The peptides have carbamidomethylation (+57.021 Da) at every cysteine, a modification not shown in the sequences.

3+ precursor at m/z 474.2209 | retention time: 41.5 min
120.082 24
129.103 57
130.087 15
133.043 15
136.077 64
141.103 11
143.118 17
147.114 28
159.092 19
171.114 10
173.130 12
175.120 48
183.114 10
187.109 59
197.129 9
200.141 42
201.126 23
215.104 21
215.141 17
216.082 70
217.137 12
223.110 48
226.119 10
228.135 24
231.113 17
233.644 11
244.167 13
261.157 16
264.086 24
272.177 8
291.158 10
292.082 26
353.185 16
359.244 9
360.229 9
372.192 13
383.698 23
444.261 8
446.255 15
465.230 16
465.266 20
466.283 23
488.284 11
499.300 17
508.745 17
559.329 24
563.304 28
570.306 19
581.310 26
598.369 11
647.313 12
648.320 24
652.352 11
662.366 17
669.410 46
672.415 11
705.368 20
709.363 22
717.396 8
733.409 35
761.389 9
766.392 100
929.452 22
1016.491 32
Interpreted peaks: 133.043: a1; 136.077: imm(Y); 175.120: y1; 233.644: y3 2+; 264.086: a2; 291.158: y4 2+; 292.082: b2; 383.698: y7 2+; 465.230: y8 2+; 466.283: y3; 508.745: y9 2+; 563.304: y4-H2O; 581.310: y4; 652.352: y5; 709.363: y6; 766.392: y7; 929.452: y8; 1016.491: y9
Sequence: CMISYGGADYKR
ID confidence: 0.99
Modified residues: only the fixed ones
Calculated mass: 1419.6275 Da
Backbone bonds with an ion: 9 of 11
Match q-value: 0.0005
Taxon: Homo sapiens
Residues whose order the peaks leave open: C1-M2, Y10-K11

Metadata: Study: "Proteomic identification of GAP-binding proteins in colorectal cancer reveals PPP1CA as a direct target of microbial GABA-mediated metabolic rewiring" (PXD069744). Sample from Homo sapiens. The sample: strain: RKO; material: cell lysate; health: colorectal cancer; treatment: glyceraldehyde 3-phosphate. Proteolytic enzyme: trypsin. Note that the data were acquired on Orbitrap Fusion Lumos with HCD fragmentation.